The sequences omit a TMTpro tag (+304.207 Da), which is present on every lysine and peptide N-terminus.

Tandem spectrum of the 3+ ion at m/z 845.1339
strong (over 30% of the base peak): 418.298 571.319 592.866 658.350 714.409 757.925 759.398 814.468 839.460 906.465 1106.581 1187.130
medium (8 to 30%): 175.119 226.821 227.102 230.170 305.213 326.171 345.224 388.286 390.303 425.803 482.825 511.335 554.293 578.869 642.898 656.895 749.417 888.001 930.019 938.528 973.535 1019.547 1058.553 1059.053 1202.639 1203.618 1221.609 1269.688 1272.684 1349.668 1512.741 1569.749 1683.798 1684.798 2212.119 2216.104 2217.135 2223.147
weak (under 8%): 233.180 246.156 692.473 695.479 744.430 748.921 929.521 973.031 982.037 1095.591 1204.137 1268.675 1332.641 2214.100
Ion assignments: 175.12 is y1; 246.16 is y2; 345.22 is y3; 571.32 is y5; 658.35 is y6; 759.40 is y7; 906.47 is y8; 1019.55 is y9; 1106.58 is y10; 1221.61 is y11; 1349.67 is y12; 1512.74 is y13; 1569.75 is y14; 1683.80 is y15; 1058.55 is y16++; 418.30 is b1; 425.80 is b2++; 482.83 is b3++; 511.34 is b4++; 592.87 is b5++; 656.90 is b6++; 714.41 is b7++; 757.93 is b8++; 814.47 is b9++; 888.00 is b10++; 938.53 is b11++; 982.04 is b12++; 554.29 is y5-NH3; 1332.64 is y12-NH3; 748.92 is b8-H2O++; 749.42 is b8-NH3++; 929.52 is b11-H2O++; 930.02 is b11-NH3++; 973.03 is b12-H2O++; 973.54 is b12-NH3++; 390.30 is a1; 839.46 is p-NH3+++; 227.10 is int(PE); 326.17 is int(PEV); 305.21 is intact tag; 1059.05 is y16++ iso1; 1684.80 is y15 iso1
Assignment: LKNGYQDSLFTSPEVAR (0.99)
Modifications: only the fixed ones | Elemental formula: C101[13C]14H183N25[15N]4O34 | Calculated mass: 2532.3833 Da | Precursor mass error: -1.4 ppm | Explained intensity: 74% | Backbone bonds with an ion: 15 of 16 | Measured neutral mass: 2532.380 Da | Order not fixed by the main ion series: P13-E14

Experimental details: Proteolysis was carried out with trypsin. The measurements were made on Orbitrap Fusion Lumos.